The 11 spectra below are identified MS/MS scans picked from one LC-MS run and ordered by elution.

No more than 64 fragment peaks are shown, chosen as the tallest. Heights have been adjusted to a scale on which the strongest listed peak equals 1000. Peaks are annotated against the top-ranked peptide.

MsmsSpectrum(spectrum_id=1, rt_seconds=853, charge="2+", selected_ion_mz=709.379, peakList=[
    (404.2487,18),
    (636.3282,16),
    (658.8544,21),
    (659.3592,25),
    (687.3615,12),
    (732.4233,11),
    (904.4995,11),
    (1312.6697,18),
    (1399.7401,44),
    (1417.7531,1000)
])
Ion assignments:
1417.7531  prec+
659.3592  y13++ M+1
658.8544  y13++
404.2487  y3+
636.3282  b13++
904.4995  y9+
732.4233  y7+
Top hit: TPVTDTATGAVKEK
How sure: fairly high
Explained intensity: 94%; Species: Bos taurus; Residues the ladder does not order: P2-D5, T6-A7, T8-V11, K12-E13

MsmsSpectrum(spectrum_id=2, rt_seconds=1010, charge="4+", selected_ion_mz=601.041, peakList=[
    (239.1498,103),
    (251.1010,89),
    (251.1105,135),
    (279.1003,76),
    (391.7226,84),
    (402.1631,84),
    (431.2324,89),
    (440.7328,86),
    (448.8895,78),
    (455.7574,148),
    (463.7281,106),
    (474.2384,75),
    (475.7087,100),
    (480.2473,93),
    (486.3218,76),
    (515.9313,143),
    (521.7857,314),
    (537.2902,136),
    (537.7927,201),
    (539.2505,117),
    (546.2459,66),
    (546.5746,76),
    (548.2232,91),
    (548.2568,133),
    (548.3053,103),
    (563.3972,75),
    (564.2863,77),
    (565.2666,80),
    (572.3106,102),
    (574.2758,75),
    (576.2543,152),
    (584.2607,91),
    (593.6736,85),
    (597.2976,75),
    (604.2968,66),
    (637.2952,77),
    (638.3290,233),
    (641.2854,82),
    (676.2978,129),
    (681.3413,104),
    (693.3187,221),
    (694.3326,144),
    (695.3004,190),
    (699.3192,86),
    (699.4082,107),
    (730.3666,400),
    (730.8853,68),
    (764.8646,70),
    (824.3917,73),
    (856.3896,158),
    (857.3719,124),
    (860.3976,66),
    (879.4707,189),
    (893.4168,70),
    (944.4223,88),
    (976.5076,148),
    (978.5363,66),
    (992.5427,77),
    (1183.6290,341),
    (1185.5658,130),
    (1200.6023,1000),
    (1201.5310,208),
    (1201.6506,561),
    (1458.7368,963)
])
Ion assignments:
1200.6023  y13-NH3+
1458.7368  y16+
693.3187  b6+
879.4707  y9+
856.3896  b7+
976.5076  y10+
515.9313  y17+++
537.2902  y11++
676.2978  b6-NH3+
681.3413  y15++
480.2473  y10-NH3++
584.2607  b11-NH3++
431.2324  y9-H2O++
402.1631  NEGT internal
764.8646  y17-NH3++
Top hit: KNEGTYYSPSGSGPPPSGSHVAPK
How sure: fairly high
Explained intensity: 37%; Species: Bos taurus; Residues the ladder does not order: K1-Y6, S10-G13, P16-K24

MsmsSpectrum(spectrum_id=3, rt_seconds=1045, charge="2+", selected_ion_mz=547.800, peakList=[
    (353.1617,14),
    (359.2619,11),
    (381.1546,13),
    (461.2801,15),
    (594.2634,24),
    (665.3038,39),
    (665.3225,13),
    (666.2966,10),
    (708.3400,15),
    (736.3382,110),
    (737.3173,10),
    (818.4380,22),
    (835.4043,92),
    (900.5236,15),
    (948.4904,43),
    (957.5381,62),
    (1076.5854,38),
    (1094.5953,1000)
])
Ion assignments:
1094.5953  prec+
736.3382  b8+
835.4043  b9+
957.5381  y10+
948.4904  b10+
665.3038  b7+
594.2634  b6+
708.3400  a8+
900.5236  y9+
381.1546  b4+
359.2619  y3+
Top hit: HGGENVAAVLK
How sure: high
Explained intensity: 92%; Species: Bos taurus; Residues the ladder does not order: G3-E4, N5-V6

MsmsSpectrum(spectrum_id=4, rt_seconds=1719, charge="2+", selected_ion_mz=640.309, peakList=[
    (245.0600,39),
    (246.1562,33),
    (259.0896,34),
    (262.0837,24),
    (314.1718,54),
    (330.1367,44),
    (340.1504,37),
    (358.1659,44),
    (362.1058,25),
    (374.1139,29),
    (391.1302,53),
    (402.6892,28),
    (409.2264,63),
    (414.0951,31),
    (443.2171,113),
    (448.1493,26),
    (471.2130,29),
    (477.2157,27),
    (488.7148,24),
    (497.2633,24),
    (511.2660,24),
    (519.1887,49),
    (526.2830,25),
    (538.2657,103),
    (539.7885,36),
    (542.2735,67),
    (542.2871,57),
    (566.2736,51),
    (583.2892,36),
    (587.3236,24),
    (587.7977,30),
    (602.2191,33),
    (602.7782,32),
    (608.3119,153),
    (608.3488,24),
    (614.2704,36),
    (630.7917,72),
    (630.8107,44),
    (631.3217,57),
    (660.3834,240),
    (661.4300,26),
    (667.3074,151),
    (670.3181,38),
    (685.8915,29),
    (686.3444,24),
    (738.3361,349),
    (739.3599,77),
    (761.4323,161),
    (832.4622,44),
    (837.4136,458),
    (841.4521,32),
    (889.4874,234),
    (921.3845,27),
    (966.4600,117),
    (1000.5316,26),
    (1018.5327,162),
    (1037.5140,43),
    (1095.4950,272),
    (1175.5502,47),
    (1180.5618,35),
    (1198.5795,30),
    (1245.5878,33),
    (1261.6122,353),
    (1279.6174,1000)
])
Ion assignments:
1279.6174  prec+
660.3834  y6+
889.4874  y9+
1018.5327  y10+
761.4323  y7+
608.3119  prec-CH4SO++
391.1302  b3+
519.1887  b5+
832.4622  y8+
245.0600  b2-NH3+
583.2892  y11++
246.1562  y2+
602.2191  b6-H2O+
1000.5316  y10-H2O+
448.1493  b4+
262.0837  b2+
Top hit: NM(ox)EGATPFAVAR
How sure: high
Explained intensity: 40%; Species: Bos taurus; Residues the ladder does not order: P7-V10, A11-R12

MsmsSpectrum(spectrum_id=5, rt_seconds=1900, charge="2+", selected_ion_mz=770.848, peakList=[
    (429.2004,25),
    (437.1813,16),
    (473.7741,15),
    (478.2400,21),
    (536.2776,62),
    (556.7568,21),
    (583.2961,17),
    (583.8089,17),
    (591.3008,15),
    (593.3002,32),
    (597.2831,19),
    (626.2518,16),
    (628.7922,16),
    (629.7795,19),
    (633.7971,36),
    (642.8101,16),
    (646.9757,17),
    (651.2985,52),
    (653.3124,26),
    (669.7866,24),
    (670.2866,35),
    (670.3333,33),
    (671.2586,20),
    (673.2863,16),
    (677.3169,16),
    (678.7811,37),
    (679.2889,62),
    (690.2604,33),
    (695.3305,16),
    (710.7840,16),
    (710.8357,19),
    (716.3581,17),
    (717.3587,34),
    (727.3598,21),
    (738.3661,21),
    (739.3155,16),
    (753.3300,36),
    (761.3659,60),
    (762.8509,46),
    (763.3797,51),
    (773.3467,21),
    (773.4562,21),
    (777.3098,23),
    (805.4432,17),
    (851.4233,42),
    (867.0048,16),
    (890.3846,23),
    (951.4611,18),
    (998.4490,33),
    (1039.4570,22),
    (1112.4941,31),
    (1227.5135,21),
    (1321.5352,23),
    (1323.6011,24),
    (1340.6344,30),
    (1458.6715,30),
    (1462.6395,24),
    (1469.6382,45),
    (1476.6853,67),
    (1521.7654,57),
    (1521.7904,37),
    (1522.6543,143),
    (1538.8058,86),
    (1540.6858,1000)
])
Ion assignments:
1540.6858  prec+
536.2776  y4+
679.2889  y11++ M+1
651.2985  y5+
1469.6382  y12+
851.4233  y7+
678.7811  y11++
670.2866  y11-NH3++
998.4490  y8+
1112.4941  y9+
429.2004  b4+
669.7866  y11-H2O++
777.3098  b7+
890.3846  b8+
556.7568  y9++
1227.5135  y10+
Top hit: ALEDNM(ox)SLDEIM(ox)K
How sure: high
Explained intensity: 52%; Species: Bos taurus; Residues the ladder does not order: E10-K13

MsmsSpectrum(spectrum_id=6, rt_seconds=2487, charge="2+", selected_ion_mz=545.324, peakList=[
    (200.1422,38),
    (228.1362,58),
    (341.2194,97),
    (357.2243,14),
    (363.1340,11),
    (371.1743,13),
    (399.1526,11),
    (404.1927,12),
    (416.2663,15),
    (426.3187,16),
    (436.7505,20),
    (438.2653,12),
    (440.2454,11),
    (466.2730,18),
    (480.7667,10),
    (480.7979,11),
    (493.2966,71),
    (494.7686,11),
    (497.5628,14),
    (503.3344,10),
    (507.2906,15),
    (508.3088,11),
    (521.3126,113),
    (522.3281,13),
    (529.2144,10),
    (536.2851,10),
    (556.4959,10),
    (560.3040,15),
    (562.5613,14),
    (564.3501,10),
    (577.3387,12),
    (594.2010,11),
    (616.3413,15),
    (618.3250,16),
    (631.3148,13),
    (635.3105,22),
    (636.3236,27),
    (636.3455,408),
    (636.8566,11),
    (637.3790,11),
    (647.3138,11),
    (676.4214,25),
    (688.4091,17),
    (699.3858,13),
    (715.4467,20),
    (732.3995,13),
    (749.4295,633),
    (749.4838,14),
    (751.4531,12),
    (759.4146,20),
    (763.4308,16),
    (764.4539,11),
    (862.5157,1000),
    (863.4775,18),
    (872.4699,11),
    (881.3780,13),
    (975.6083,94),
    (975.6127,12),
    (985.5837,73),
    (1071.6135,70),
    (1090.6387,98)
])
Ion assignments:
862.5157  y7+
749.4295  y6+
636.3455  y5+
521.3126  y4+
341.2194  b3+
975.6083  y8+
228.1362  b2+
200.1422  a2+
357.2243  y3-NH3+
732.3995  y6-NH3+
Top hit: NILIDFAKR
How sure: high
Explained intensity: 72%; Species: Bos taurus; Residues the ladder does not order: F6-R9

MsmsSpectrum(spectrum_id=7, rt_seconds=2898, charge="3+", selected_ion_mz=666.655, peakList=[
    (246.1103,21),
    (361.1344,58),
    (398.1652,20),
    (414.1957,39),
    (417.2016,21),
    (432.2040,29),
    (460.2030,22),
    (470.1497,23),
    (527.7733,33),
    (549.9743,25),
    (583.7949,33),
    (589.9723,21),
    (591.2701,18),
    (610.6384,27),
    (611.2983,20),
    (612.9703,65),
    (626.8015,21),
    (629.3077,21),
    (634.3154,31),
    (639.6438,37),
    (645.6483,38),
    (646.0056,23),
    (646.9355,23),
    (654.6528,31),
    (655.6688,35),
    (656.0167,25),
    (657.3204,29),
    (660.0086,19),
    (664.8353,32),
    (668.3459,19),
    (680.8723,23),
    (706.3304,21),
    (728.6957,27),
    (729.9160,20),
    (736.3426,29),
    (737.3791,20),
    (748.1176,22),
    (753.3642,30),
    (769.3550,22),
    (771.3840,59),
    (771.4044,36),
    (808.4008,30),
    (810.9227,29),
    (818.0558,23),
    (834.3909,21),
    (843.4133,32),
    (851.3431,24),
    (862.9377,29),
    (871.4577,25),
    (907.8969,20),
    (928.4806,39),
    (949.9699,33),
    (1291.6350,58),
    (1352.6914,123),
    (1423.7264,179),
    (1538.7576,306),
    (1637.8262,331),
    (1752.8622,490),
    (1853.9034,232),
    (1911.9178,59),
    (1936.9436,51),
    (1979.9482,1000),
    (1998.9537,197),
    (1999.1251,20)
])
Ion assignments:
1752.8622  y15+
1637.8262  y14+
1538.7576  y13+
1853.9034  y16+
1423.7264  y12+
1352.6914  y11+
361.1344  b4+
527.7733  y8++
460.2030  b5+
246.1103  b3+
668.3459  y5+
Top hit: SGTDVDAANLRETFM(ox)NLK
How sure: fairly high
Explained intensity: 40%; Residues the ladder does not order: S1-G2, A8-L10, R11-T13, F14-K18

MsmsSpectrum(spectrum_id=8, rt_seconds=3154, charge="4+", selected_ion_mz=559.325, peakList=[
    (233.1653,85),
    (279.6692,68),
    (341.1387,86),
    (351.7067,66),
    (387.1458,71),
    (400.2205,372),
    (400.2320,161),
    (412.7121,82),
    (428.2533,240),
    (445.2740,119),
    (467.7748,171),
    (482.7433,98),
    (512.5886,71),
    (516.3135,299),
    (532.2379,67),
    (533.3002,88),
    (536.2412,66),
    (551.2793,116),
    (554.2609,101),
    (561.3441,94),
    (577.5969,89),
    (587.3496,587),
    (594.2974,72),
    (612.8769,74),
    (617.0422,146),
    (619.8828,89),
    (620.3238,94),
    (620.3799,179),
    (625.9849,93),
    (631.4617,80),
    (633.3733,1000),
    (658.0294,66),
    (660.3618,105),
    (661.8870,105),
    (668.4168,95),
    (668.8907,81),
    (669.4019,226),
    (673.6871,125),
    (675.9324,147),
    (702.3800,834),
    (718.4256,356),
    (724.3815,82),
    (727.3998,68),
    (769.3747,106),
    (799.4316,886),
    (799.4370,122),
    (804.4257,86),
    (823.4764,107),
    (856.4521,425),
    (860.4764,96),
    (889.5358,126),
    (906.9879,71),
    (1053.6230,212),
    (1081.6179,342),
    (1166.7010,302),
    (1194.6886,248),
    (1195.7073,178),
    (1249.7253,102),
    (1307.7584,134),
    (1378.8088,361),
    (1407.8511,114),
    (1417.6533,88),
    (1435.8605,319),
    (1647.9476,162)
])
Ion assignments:
633.3733  b12++
799.4316  y8+
702.3800  y7+
587.3496  y6+
856.4521  y9+
400.2205  y8++
1378.8088  b13+
718.4256  b14++
1081.6179  b10+
1435.8605  b14+
1166.7010  a11+
516.3135  y5+
1194.6886  b11+
428.2533  y4-NH3+
1053.6230  a10+
467.7748  b9++
1647.9476  b16+
445.2740  y4+
1407.8511  a14+
823.4764  y16-H2O++
554.2609  PDAAQA internal
Top hit: VKQSGAIIHFIALGPDAAQAVK
How sure: fairly high
Explained intensity: 63%; Species: Bos taurus; Residues the ladder does not order: V1-H9, Q19-K22

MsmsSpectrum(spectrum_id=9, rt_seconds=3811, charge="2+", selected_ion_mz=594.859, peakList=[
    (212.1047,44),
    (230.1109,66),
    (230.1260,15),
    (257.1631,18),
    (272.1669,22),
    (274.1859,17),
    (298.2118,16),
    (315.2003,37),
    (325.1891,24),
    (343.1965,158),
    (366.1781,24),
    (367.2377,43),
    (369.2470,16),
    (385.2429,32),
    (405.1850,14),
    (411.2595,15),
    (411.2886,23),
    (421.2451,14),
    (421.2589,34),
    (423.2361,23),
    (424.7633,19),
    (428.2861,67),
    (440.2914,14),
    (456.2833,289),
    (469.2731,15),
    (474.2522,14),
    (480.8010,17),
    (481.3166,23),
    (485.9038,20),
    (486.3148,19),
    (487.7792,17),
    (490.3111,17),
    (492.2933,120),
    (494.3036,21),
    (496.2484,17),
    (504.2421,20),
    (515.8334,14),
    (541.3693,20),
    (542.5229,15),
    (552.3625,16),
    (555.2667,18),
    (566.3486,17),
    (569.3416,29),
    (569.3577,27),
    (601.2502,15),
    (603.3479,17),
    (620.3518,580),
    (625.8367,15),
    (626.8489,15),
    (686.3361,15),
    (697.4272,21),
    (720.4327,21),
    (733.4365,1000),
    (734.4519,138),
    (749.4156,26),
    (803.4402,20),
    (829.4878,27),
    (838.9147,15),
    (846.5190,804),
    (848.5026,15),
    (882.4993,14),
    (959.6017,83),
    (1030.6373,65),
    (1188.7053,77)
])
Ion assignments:
733.4365  y6+
846.5190  y7+
620.3518  y5+
456.2833  b5+
343.1965  b4+
492.2933  y4+
959.6017  y8+
1188.7053  prec+
428.2861  a5+
230.1109  b3+
1030.6373  y9+
212.1047  b3-H2O+
315.2003  a4+
421.2589  y3+
385.2429  SALL internal
829.4878  y7-NH3+
569.3577  b6+
325.1891  b4-H2O+
697.4272  b7+
541.3693  a6+
257.1631  y2-NH3+
274.1859  y2+
298.2118  ALL internal
515.8334  y9++
Top hit: ASALLIQAFVR
How sure: high
Explained intensity: 81%; Species: Bos taurus; Residues the ladder does not order: A1-S2, V10-R11

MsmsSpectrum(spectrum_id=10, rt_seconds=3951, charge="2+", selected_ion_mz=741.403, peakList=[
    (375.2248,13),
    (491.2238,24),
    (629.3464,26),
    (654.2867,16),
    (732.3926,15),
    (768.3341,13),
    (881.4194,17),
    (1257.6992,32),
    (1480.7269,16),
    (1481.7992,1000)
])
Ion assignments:
1481.7992  prec+
1257.6992  y10+
629.3464  y10++
491.2238  b4+
881.4194  b7+
654.2867  b5+
732.3926  prec-H2O++
768.3341  b6+
375.2248  y3+
Top hit: (pyro)-QIHEYNILLDIK
How sure: fairly high
Explained intensity: 99%; Species: Bos taurus; Residues the ladder does not order: Q1-I2, H3-E4, D10-K12

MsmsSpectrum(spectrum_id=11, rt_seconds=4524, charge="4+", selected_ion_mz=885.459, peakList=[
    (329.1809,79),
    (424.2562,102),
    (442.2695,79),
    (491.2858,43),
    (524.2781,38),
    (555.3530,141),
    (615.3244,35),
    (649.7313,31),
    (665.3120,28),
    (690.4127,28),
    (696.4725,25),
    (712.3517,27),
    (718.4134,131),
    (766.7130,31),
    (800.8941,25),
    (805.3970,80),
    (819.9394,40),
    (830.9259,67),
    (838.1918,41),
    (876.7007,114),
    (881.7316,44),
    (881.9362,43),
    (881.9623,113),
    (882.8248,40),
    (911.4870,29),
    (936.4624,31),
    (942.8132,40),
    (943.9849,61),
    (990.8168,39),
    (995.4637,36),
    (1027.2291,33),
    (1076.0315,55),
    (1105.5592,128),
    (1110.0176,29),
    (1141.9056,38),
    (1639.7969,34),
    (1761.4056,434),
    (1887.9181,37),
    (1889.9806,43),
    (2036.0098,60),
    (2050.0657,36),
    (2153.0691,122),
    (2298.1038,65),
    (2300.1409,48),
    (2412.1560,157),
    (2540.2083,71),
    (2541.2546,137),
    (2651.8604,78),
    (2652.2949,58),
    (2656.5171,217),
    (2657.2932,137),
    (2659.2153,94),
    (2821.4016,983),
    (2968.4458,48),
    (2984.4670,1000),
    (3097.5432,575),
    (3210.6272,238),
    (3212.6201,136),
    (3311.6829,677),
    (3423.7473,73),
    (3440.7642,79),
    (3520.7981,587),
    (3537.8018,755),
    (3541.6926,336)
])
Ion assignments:
2984.4670  y25+
2821.4016  y24+
3311.6829  y28+
3097.5432  y26+
3210.6272  y27+
2412.1560  y20+
555.3530  b5+
718.4134  b6+
424.2562  b4-H2O+
329.1809  b3+
442.2695  b4+
2540.2083  y21+
830.9259  y14++
2298.1038  y19+
2036.0098  y17+
1076.0315  y18++
491.2858  TLIY internal
766.7130  y19+++
936.4624  y16-NH3++
Top hit: VQTLIYPALQNFDFDLPSYRENAHYPVLSK
How sure: fairly high
Explained intensity: 50%; Species: Bos taurus; Residues the ladder does not order: V1-Q2, P7-L9, F14-L16, P17-K30

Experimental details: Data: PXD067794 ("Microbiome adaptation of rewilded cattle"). Species of origin: Bos taurus. The sample: material: feces; setting: rewilded free-ranging herd, forest and coastal foraging; extract: microbial cell protein, in-gel tryptic digest. The protein sample was treated with trypsin for digestion. These spectra were measured on timsTOF Pro.